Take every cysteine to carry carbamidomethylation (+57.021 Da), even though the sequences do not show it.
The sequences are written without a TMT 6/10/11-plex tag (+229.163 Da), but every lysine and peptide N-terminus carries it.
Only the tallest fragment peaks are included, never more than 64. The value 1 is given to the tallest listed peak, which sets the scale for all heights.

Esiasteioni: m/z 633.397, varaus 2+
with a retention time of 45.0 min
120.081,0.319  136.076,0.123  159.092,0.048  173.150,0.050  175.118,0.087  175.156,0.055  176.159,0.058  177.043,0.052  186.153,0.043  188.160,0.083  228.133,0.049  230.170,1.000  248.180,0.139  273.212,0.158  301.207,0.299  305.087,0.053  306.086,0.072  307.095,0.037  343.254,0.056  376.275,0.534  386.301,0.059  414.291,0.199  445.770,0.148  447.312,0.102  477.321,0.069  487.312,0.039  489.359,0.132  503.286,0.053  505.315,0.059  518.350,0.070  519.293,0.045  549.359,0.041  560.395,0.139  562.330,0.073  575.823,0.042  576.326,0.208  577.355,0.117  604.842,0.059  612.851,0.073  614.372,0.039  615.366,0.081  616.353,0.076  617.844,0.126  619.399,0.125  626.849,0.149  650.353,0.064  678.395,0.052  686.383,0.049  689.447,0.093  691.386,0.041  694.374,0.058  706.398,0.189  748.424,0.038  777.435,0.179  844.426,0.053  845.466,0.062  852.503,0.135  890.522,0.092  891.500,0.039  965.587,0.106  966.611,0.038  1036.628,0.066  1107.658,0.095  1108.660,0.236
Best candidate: ALYEAIK (medium, 70%); ALYEALK (very low, 30%)
Fragment assignments for the leading candidate:
376.275,y1
489.359,y2
560.395,y3
852.503,y5
965.587,y6
301.207,b1
414.291,b2
577.355,b3
706.398,b4
777.435,b5
890.522,b6
273.212,a1
386.301,a2
549.359,a3
136.076,immonium Y
230.170,cleaved tag

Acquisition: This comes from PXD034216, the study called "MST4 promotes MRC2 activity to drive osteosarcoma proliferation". Organism: Homo sapiens. Sample conditions: strain: SaOS-2; material: osteosarcoma cells; tmt mix: MST4 overexpression and empty vector control, three replicates each. For digestion, trypsin was used. Fragmentation by HCD; spectra measured on Orbitrap Fusion.